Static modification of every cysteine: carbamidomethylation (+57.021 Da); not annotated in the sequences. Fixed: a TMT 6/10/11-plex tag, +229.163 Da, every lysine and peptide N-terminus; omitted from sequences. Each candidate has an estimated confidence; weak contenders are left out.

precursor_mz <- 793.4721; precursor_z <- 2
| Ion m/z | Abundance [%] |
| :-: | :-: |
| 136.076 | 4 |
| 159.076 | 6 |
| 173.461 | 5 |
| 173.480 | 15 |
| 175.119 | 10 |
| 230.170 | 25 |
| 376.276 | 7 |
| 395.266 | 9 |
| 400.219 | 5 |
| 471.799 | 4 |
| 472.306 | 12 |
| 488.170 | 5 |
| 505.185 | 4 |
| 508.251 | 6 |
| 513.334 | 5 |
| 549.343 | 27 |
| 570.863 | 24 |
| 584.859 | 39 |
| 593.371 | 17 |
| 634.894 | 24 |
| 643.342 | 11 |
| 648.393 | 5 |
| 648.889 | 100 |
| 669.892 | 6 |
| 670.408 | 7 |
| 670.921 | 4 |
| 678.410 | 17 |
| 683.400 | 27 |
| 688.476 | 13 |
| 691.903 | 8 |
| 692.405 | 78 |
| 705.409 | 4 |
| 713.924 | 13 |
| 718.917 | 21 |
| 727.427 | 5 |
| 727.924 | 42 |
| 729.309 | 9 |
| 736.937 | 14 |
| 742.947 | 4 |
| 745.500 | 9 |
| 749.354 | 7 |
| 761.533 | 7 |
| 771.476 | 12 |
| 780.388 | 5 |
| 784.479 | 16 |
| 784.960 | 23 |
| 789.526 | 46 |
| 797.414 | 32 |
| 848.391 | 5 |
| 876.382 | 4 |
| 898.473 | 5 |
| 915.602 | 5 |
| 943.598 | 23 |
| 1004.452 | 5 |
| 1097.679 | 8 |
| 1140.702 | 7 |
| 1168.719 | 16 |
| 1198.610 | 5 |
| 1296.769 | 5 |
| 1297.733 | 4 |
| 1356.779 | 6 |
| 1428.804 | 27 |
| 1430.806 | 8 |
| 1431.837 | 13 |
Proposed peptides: {"TKTPGPGAQSAL": "firm, 99%"}
Elemental formula: C64[13C]8H122N16[15N]2O21; Intensity explained: 60%; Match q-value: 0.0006; Protein's organism: Chlamydomonas reinhardtii; Neutral mass: 1584.930 Da; Peptide ends: one end was not made by the enzyme; Order not shown by the fragments: T1-K2, P4-G5, P6-G7
Assignments:
643.342: y7
797.414: y9
688.476: b2
789.526: b3
943.598: b5
1097.679: b7
549.343: b7++
1168.719: b8
584.859: b8++
1296.769: b9
648.889: b9++
692.405: b10++
727.924: b11++
400.219: y4-H2O
780.388: y9-NH3
683.400: b10-H2O++
718.917: b11-H2O++
761.533: a3
915.602: a5
784.960: prec-NH3++
159.076: SA internal
508.251: PGPGAQ internal
230.170: cleaved tag

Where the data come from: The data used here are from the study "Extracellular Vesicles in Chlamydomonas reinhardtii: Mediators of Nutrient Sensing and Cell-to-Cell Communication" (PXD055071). In terms of species, the sample is from Chlamydomonas reinhardtii. Recorded for this sample: material: extracellular vesicles from culture medium. Peptides were produced with trypsin as the protease. Note that the data were acquired on Orbitrap Fusion with HCD fragmentation.